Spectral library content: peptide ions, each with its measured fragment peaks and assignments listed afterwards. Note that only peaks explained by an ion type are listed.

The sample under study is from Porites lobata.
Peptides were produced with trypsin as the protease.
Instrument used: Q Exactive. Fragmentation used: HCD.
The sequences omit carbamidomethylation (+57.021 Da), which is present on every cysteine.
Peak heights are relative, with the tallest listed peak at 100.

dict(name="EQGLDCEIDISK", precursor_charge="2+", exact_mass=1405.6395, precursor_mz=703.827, mzs=[101.0714,102.0553,129.1023,130.0863,133.0431,147.1128,234.1446,240.0977,241.0816,258.1085,297.1193,315.1295,347.2283,411.1862,462.2557,518.1915,525.2313,575.3420,686.2435,864.4107,979.4390,1149.5446], intensities=[34,41,100,37,19,74,91,87,25,34,90,21,30,48,46,18,25,32,67,40,96,54], assignment=["imm(Q)","a1","y1-H2O","y1-NH3","imm(C(cam))","y1","y2","b2-H2O","b2-NH3","b2","b3-H2O","b3","y3","b4-NH3","y4","internal LDCE","b5-H2O","y5","b6-NH3","y7","y8","y10"])
Probability correct: 0.99

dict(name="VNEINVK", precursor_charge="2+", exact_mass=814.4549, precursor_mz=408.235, mzs=[72.0815,84.0814,86.0970,87.0559,102.0556,129.1025,130.0864,147.1128,186.1237,197.0923,214.1186,226.0810,228.1344,244.0931,246.1814,339.1664,343.1972,357.1768,360.2241,471.2199,473.3084,584.3406,602.3512,699.3703,716.3956], intensities=[100,2,7,3,1,4,3,8,6,6,10,1,2,3,3,2,2,5,8,2,5,2,7,3,6], assignment=["imm(V)","imm(K-NH3)","imm(L/I)","imm(N)","imm(E)","y1-H2O","y1-NH3","y1","a2","b2-NH3","b2","internal NE-H2O","internal IN","internal NE","y2","internal NEI-H2O","y3-NH3","internal NEI","y3","internal NEIN","y4","y5-H2O","y5","y6-NH3","y6"])
Probability correct: 0.98

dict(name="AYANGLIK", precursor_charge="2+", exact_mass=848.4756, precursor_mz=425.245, mzs=[84.0814,86.0969,129.1023,130.0863,136.0756,147.1127,172.0711,186.0872,207.1126,235.1074,242.1862,243.1087,260.1965,285.1556,356.1923,373.2810,381.2122,389.7267,430.3022,544.3448,598.3550,615.3818,778.4438], intensities=[6,18,12,8,96,17,1,1,100,17,1,7,11,5,9,1,1,3,4,8,2,38,3], assignment=["imm(K-NH3)","imm(L/I)","y1-H2O","y1-NH3","imm(Y)","y1","internal NG","internal AN","a2","b2","y2-H2O","internal ANG","y2","internal NGL","internal ANGL","y3","y7-NH3 2+","y7 2+","y4","y5","y6-NH3","y6","y7"])
Probability correct: 0.99

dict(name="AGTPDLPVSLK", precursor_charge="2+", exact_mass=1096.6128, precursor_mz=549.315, mzs=[84.0814,86.0970,101.0714,129.0661,129.1024,130.0863,147.1127,159.0766,173.1284,185.0921,197.1283,201.1234,202.1185,213.0870,230.1135,326.1710,347.2287,434.7605,476.2789,504.7897,540.3070,543.3502,656.4341,771.4595,868.5135], intensities=[10,100,4,7,18,8,19,6,4,11,16,4,4,18,15,8,7,52,25,13,4,31,19,15,27], assignment=["imm(K-NH3)","imm(L/I)","a2","b2","y1-H2O","y1-NH3","y1","internal GT","internal SL-CO","internal PD-CO","internal PV","internal SL","a3","internal PD","b3","internal PDL","y3","y8 2+","y9-H2O 2+","y10-H2O 2+","parent-H2O 2+","y5","y6","y7","y8"])
Probability correct: 0.99

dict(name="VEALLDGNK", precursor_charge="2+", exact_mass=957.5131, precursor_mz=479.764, mzs=[72.0815,84.0449,84.0813,86.0970,87.0558,102.0554,129.1023,130.0863,147.1127,157.1335,185.1285,201.1232,229.1183,244.1291,261.1556,300.1552,318.1770,433.2045,470.7584,546.2884,659.3717,730.4089,859.4535], intensities=[100,16,16,58,5,21,33,34,41,5,5,77,65,5,4,17,18,12,34,19,9,29,8], assignment=["imm(V)","imm(E-H2O)","imm(K-NH3)","imm(L/I)","imm(N)","imm(E)","y1-H2O","y1-NH3","y1","internal AL-CO","internal AL","a2","b2","y2-NH3","y2","b3","y3","y4","parent-H2O 2+","y5","y6","y7","y8"])
Probability correct: 0.99